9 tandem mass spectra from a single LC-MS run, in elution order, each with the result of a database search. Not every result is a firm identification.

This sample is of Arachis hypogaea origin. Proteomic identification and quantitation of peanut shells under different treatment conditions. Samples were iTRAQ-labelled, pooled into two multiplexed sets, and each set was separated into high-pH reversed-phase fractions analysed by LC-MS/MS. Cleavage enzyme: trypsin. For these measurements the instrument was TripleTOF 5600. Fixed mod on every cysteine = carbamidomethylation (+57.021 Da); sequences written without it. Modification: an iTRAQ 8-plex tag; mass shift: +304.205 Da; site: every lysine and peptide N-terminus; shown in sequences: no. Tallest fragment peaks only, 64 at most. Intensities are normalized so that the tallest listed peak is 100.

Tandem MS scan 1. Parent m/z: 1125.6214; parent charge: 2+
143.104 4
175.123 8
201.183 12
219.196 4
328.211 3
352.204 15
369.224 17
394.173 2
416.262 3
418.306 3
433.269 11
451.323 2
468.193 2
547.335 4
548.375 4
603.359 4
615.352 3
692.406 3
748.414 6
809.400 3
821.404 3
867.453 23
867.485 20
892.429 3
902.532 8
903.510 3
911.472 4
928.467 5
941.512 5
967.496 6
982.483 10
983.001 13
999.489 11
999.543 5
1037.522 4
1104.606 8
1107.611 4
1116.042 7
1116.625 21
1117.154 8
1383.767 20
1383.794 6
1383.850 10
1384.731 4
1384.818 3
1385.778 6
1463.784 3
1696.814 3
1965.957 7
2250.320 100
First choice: QLGAVERPLDQLQEPPR (45%) / QLGAVERPIDQLQEPPR (45%)
Mass alone cannot separate the I and L versions.
Fragment ions under the best match: {"y1": 175.123, "y3-NH3": 352.204, "y3": 369.224, "b1": 433.269, "b3": 603.359, "b10^2": 692.406, "y7": 867.453, "b6": 902.532, "b14^2": 941.512, "y8": 982.483, "p-H2O^2": 1116.625, "p-NH3^2": 1117.154, "b10": 1383.794, "b10+i": 1384.818}

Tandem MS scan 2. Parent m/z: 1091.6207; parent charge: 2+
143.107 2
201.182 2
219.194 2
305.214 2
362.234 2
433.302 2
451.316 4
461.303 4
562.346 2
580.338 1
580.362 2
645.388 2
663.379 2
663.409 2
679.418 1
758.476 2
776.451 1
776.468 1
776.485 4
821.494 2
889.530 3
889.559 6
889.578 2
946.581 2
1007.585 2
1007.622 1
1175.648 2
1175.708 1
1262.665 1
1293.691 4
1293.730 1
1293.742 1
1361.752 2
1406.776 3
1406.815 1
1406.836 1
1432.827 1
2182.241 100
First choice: GVTTIIGGGDSVAAVEK (99%)
Calculated mass: 2181.2466 Da
Fragment ions: {"intact tag": 305.214, "b1": 362.234, "a2": 433.302, "y1": 451.316, "b2": 461.303, "b3": 562.346, "y2": 580.362, "b4-H2O": 645.388, "b4": 663.409, "y3": 679.418, "b5-H2O": 758.476, "b5": 776.485, "y5": 821.494, "b6": 889.559, "b7": 946.581, "y7": 1007.622, "b10": 1175.648, "b11": 1262.665, "y11": 1293.691, "b12": 1361.752, "y12": 1406.776, "b13": 1432.827, "p": 2182.241}

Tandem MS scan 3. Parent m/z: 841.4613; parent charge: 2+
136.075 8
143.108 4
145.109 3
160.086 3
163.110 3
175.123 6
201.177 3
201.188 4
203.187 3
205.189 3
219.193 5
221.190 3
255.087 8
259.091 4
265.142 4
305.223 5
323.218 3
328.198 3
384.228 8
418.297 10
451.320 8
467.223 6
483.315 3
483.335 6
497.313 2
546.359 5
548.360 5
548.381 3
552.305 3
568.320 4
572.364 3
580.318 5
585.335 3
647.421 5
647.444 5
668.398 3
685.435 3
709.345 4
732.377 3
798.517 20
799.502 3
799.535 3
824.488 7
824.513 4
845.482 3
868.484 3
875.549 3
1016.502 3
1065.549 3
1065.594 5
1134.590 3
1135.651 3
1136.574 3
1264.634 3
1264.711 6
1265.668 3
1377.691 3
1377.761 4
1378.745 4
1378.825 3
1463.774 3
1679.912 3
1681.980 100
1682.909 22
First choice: LQAGYLFPEIAR (90%)
Calculated mass: 1680.9506 Da
Fragment ions: {"Y immonium": 136.075, "y1": 175.123, "b1": 418.297, "b2": 546.359, "y5-NH3": 568.320, "y5": 585.335, "y6": 732.377, "y7": 845.482, "y9": 1065.594, "y10": 1136.574, "y11": 1264.634}

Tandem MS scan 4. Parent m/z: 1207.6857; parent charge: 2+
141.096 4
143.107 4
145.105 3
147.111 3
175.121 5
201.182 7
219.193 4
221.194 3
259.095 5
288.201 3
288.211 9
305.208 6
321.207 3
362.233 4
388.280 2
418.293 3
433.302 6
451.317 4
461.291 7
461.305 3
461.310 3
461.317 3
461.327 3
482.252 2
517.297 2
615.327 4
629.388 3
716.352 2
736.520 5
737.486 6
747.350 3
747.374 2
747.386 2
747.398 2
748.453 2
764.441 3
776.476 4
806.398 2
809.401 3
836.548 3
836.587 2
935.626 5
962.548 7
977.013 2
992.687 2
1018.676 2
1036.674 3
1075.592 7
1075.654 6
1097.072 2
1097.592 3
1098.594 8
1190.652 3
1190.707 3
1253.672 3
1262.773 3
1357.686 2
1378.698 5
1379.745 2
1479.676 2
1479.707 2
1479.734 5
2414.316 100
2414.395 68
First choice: KVVTPEMLVFMQDLR (90%)
Calculated mass: 2413.3687 Da | Protein: Phosphomannomutase (Ahy_B03g066808, A0A445A504) | Location: 23-37
Fragment ions: {"y1": 175.121, "y2": 288.201, "intact tag": 305.208, "b1": 737.486, "y6": 809.401, "b2": 836.587, "b3": 935.626, "b4-H2O": 1018.676, "b4": 1036.674, "b6": 1262.773, "y11": 1378.698, "y12": 1479.734, "p": 2414.395}

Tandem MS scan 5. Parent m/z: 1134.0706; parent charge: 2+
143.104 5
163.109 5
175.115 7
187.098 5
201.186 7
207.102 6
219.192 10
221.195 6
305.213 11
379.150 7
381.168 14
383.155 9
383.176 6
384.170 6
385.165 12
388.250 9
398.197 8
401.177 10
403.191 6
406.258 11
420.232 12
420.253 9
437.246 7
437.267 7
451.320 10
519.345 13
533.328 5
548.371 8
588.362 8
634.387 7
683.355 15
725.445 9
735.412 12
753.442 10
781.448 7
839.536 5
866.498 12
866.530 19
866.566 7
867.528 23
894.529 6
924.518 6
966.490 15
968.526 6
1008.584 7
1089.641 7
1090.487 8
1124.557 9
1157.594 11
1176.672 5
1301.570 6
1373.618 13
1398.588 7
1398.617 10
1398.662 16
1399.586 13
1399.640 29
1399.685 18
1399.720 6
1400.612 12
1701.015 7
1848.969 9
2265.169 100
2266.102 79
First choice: DLTFLYEDATIEDVYR (90%)
Calculated mass: 2266.1312 Da
Fragment ions: {"y1": 175.115, "intact tag": 305.213, "b1": 420.232, "y3": 437.246, "b2": 533.328, "b3": 634.387, "b4": 781.448, "b5": 894.529, "y8": 966.490, "y11": 1373.618}
Likely co-fragmented peptide: TISFIPPDGSFDLMTYR/2 at m/z 1132.58, with b2 519.345, y5 683.355, b4 753.442, b5 866.530, y11 1301.570

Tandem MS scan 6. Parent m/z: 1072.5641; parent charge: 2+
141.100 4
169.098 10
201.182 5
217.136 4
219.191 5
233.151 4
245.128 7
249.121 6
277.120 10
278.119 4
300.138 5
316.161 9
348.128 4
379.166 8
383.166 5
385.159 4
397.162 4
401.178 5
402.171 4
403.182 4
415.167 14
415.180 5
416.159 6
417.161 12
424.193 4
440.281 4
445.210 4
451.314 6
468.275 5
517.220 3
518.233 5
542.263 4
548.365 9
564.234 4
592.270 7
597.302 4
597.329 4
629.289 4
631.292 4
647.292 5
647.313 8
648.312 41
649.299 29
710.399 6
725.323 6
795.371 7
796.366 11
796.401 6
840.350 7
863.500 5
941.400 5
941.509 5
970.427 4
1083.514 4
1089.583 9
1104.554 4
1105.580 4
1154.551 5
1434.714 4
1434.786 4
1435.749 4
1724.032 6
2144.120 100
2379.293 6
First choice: YELGSSVPSFWIGIER (90%)
Calculated mass: 2143.1257 Da
Fragment ions: {"a1": 440.281, "b1": 468.275, "b2": 597.329, "b3": 710.399, "b6": 941.509, "y9": 1104.554, "y13": 1434.714, "p": 2144.120}

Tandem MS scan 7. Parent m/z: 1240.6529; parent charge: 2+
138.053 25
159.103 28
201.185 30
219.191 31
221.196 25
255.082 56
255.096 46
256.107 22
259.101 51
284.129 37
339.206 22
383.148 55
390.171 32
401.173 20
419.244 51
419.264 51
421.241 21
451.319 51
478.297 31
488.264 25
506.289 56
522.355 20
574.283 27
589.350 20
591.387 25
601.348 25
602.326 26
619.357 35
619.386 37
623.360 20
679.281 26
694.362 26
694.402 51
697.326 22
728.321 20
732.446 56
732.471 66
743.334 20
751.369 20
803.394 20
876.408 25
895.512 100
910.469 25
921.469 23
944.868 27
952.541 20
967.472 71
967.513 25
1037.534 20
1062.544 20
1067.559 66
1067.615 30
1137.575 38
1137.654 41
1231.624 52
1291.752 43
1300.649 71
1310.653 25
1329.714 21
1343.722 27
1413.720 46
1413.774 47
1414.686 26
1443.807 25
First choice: NSLLYGDLYGIGSEASTIFR (99%)
Calculated mass: 2479.2902 Da | Protein: Uncharacterized protein (Ahy_A01g001768, A0A445EPD7) | Location: 896-915
Fragment ions: {"b1": 419.264, "a2": 478.297, "b2-H2O": 488.264, "b2": 506.289, "a3": 591.387, "b3-H2O": 601.348, "b3-NH3": 602.326, "b3": 619.386, "y5": 623.360, "y6": 694.402, "b4": 732.446, "b5": 895.512, "y8": 910.469, "b6": 952.541, "y9": 967.472, "y10-H2O": 1062.544, "b7": 1067.559, "y11": 1137.575, "p-H2O^2": 1231.624, "y12": 1300.649, "b9": 1343.722, "y13": 1413.720}

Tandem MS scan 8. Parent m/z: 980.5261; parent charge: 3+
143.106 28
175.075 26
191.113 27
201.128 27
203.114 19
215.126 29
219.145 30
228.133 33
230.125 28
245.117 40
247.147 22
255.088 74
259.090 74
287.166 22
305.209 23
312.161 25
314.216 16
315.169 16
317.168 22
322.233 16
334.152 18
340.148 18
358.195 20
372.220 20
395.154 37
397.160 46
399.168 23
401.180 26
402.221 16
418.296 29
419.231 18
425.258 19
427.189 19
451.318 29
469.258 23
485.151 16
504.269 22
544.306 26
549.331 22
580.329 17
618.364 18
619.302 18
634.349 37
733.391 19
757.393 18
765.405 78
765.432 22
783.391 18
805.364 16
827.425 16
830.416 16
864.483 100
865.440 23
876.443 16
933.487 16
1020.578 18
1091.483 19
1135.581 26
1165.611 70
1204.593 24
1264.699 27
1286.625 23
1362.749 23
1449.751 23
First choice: LMTDVPFGVLLSGGLDSSLVASITSR (90%)
Calculated mass: 2938.5992 Da
Fragment ions: {"int GGL": 228.133, "y4-NH3^2": 230.125, "y2-NH3": 245.117, "intact tag": 305.209, "int LSGG": 315.169, "y7-H2O^2": 358.195, "b1": 418.296, "b2": 549.331, "y6": 634.349, "b4": 765.405, "b5": 864.483, "y10": 1020.578, "y11": 1135.581, "b8": 1165.611, "b9": 1264.699, "y14": 1362.749, "y15": 1449.751}

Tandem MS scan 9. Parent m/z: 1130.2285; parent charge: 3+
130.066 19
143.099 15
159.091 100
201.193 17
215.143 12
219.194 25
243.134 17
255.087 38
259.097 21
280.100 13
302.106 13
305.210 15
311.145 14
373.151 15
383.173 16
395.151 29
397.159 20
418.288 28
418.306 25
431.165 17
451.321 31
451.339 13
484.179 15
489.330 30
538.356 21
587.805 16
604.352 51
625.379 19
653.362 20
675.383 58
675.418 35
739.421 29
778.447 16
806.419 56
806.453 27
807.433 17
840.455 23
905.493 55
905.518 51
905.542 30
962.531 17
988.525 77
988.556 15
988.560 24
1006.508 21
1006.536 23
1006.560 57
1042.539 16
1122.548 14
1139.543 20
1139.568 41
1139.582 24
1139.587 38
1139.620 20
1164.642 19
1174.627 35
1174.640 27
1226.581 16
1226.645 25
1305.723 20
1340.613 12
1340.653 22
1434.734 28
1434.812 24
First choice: LADAMVTWIEAWDELNSPSDTNSSK (99%)
Calculated mass: 3387.6754 Da | Protein: UDP-arabinopyranose mutase (Ahy_A05g024137, A0A445D5H5) | Location: 335-359
Fragment ions: {"W immonium": 159.091, "int IE-CO": 215.143, "int IE": 243.134, "intact tag": 305.210, "int AWD": 373.151, "b1": 418.306, "y1": 451.321, "b2": 489.330, "y2": 538.356, "b3": 604.352, "y3": 625.379, "b4": 675.383, "y4": 739.421, "a5": 778.447, "b5": 806.453, "y5": 840.455, "b6": 905.518, "b7-H2O": 988.556, "b7": 1006.560, "y7": 1042.539, "y8-NH3": 1122.548, "y8": 1139.587, "b8-H2O": 1174.627, "y9": 1226.645, "b9": 1305.723, "y10": 1340.653, "b10": 1434.734}